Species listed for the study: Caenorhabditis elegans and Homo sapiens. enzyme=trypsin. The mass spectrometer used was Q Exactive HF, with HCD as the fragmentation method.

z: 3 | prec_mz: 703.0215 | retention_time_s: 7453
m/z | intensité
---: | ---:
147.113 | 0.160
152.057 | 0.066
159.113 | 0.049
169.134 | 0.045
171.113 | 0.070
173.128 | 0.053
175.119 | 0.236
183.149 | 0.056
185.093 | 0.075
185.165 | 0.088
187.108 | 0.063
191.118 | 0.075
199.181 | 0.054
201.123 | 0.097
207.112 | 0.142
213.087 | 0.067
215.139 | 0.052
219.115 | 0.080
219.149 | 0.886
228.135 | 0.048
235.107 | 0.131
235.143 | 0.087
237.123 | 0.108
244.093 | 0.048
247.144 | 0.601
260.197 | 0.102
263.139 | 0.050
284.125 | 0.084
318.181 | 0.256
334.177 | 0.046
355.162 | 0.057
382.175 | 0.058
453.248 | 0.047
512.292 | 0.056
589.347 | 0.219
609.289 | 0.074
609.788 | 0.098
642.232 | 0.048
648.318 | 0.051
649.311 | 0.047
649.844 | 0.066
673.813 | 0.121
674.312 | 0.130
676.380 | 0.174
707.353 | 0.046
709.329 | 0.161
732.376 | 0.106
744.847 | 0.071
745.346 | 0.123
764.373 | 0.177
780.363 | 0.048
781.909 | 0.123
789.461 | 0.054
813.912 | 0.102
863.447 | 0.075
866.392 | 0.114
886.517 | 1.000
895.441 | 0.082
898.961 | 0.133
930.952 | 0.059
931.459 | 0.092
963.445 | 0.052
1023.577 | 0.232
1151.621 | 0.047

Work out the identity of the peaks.
175.12: y1 +R | 589.35: y5 | 676.38: y6 +S | 789.46: y7 +L | 886.52: y8 +P | 1023.58: y9 +H | 512.29: y9++ | 649.84: y11++ +M(ox)Q | 707.35: y12++ +D | 764.37: y13++ +N | 813.91: y14++ +V | 895.44: y15++ +Y | 930.95: y16++ +A | 247.14: b2 +VF | 318.18: b3 +A | 732.38: y13-CH4SO++ | 781.91: y14-CH4SO++ | 863.45: y15-CH4SO++ | 898.96: y16-CH4SO++ | 219.15: a2 | 171.11: int(AV) | 173.13: int(LS-CO) | 185.09: int(SP) | 191.12: int(FA-CO) | 201.12: int(LS) | 207.11: int(AY-CO) | 219.12: int(FA) | 235.11: int(AY) | 235.14: int(YV-CO) | 263.14: int(YV) | 334.18: int(AYV) | 382.18: int(FAY) | 931.46: y16++ isotope

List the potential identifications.
1. VFAYVNDM(ox)QHPLSPFAVR (99%)

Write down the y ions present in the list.
y1, y5, y6, y7, y8, y9, y11, y12, y13, y14, y15 and y16.

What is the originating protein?
Calponin-homology (CH) domain-containing protein (fln-2, D0VWL6, Caenorhabditis elegans), residues 1900 to 1917.